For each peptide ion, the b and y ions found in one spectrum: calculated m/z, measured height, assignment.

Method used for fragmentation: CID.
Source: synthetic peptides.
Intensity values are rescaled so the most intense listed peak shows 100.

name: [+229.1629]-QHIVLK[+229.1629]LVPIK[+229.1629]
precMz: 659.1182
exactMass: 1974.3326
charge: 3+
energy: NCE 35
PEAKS
peak(248.147, 2.0) b2^2
peak(343.244, 2.0) y4^2
peak(358.229, 7.0) b1
peak(376.276, 18.0) y1
peak(489.360, 3.0) y2
peak(495.288, 5.0) b2
peak(578.415, 4.0) y6^2
peak(586.413, 73.0) y3
peak(589.395, 21.0) b6^2
peak(608.372, 8.0) b3
peak(634.957, 9.0) y7^2
peak(645.937, 34.0) b7^2
peak(684.491, 10.0) y8^2
peak(685.481, 11.0) y4
peak(695.471, 100.0) b8^2
peak(707.440, 5.0) b4
peak(741.033, 7.0) y9^2
peak(743.997, 2.0) b9^2
peak(798.565, 5.0) y5
peak(800.539, 2.0) b10^2
peak(809.563, 14.0) y10^2
peak(820.524, 4.0) b5
peak(1389.935, 1.0) b8
END

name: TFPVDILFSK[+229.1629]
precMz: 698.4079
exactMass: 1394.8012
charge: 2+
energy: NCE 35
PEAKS
peak(249.123, 1.0) b2
peak(376.276, 25.0) y1
peak(445.245, 2.0) b4
peak(463.308, 36.0) y2
peak(560.271, 3.0) b5
peak(574.350, 100.0) y8^2
peak(610.376, 50.0) y3
peak(647.884, 6.0) y9^2
peak(673.356, 15.0) b6
peak(723.460, 35.0) y4
peak(786.440, 13.0) b7
peak(836.544, 6.0) y5
peak(933.508, 9.0) b8
peak(951.571, 9.0) y6
peak(1020.540, 6.0) b9
peak(1050.640, 1.0) y7
peak(1147.692, 7.0) y8
END

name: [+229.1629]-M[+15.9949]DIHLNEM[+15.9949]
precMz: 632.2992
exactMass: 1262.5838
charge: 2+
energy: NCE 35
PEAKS
peak(295.096, 4.2) y2
peak(371.691, 12.5) b4^2
peak(409.139, 16.7) y3
peak(428.233, 20.8) b5^2
peak(485.255, 33.3) b6^2
peak(492.233, 33.3) b2
peak(522.223, 16.7) y4
peak(549.776, 100.0) b7^2
peak(605.317, 16.7) b3
peak(659.282, 12.5) y5
peak(742.376, 29.2) b4
peak(772.366, 25.0) y6
peak(855.460, 41.7) b5
peak(969.503, 12.5) b6
END

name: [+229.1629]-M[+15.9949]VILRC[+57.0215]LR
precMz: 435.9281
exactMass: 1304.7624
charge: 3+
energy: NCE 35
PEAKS
peak(175.119, 58.3) y1
peak(224.620, 20.8) y3^2
peak(288.203, 29.2) y2
peak(359.213, 29.2) y5^2
peak(377.206, 29.2) b1
peak(429.775, 75.0) b5^2
peak(448.234, 58.3) y3
peak(465.289, 33.3) y7^2
peak(476.274, 100.0) b2
peak(509.791, 50.0) b6^2
peak(566.333, 100.0) b7^2
peak(589.358, 58.3) b3
peak(604.335, 8.3) y4
peak(702.442, 12.5) b4
END

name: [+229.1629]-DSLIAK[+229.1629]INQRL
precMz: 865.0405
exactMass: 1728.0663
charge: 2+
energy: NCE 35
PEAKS
peak(345.197, 18.0) b1
peak(416.262, 2.0) y3
peak(432.229, 8.0) b2
peak(500.827, 2.0) y6^2
peak(530.305, 8.0) y4
peak(536.345, 4.0) y7^2
peak(543.850, 5.0) b6^2
peak(545.313, 18.0) b3
peak(592.887, 5.0) y8^2
peak(600.392, 4.0) b7^2
peak(643.389, 10.0) y5
peak(649.430, 3.0) y9^2
peak(657.413, 5.0) b8^2
peak(658.397, 20.0) b4
peak(692.945, 100.0) y10^2
peak(721.443, 11.0) b9^2
peak(729.434, 13.0) b5
peak(799.493, 75.0) b10^2
peak(1000.646, 11.0) y6
peak(1071.684, 25.0) y7
peak(1086.692, 11.0) b6
peak(1184.768, 13.0) y8
peak(1199.776, 6.0) b7
peak(1297.852, 4.0) y9
peak(1313.819, 3.0) b8
peak(1384.884, 16.0) y10
peak(1441.878, 3.0) b9
END

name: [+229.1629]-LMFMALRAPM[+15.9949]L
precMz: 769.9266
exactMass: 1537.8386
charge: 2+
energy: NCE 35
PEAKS
peak(279.137, 2.3) y2
peak(343.254, 50.0) b1
peak(376.190, 27.3) y3
peak(447.227, 11.4) y4
peak(474.295, 43.2) b2
peak(533.283, 11.4) y9^2
peak(546.817, 72.7) b7^2
peak(582.335, 43.2) b8^2
peak(598.803, 11.4) y10^2
peak(603.328, 25.0) y5
peak(621.363, 40.9) b3
peak(630.862, 9.1) b9^2
peak(704.379, 63.6) b10^2
peak(716.412, 31.8) y6
peak(752.404, 100.0) b4
peak(787.449, 20.5) y7
peak(823.441, 31.8) b5
peak(918.490, 25.0) y8
peak(936.525, 34.1) b6
peak(1065.558, 36.4) y9
peak(1092.626, 25.0) b7
peak(1163.663, 25.0) b8
peak(1196.599, 50.0) y10
END

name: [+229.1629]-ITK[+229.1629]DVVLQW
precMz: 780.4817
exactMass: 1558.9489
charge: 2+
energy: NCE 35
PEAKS
peak(333.156, 1.0) y2
peak(343.254, 2.0) b1
peak(458.797, 40.0) b4^2
peak(508.331, 20.0) b5^2
peak(557.865, 39.0) b6^2
peak(614.407, 45.0) b7^2
peak(678.437, 100.0) b8^2
peak(759.404, 1.0) y6
peak(801.560, 1.0) b3
peak(916.587, 8.0) b4
peak(1015.655, 6.0) b5
peak(1114.724, 13.0) b6
peak(1116.661, 1.0) y7
peak(1217.709, 5.0) y8
peak(1227.808, 14.0) b7
END